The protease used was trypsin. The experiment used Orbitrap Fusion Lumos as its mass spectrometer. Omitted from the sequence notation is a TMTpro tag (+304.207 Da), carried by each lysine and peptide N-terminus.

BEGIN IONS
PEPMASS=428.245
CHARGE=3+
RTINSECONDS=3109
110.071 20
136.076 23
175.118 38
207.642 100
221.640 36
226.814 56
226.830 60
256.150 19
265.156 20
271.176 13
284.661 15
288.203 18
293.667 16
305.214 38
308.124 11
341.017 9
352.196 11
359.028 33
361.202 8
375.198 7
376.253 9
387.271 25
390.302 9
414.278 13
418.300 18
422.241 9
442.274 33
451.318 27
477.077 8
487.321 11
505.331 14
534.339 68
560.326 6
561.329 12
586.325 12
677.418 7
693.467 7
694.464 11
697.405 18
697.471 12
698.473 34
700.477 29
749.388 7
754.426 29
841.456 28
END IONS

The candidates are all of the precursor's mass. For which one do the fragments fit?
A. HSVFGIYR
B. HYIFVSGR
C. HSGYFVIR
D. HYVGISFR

C, namely HSGYFVIR. The b and y ions that match come to 6 for A, 4 for B, 14 for C and 4 for D.

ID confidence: 99%
Fragment matches: 110.071 immonium H, 136.076 immonium Y, 175.118 y1, 221.640 b1^2, 256.150 b2-18^2, 265.156 b2^2, 271.176 y2-17, 284.661 b3-18^2, 288.203 y2, 293.667 b3^2, 305.214 tag ion, 308.124 int SGY, 375.198 b4^2, 387.271 y3, 414.278 a1, 422.241 prec-18^3, 442.274 b1, 534.339 y4, 586.325 b3, 697.405 y5, 749.388 b4, 754.426 y6, 841.456 y7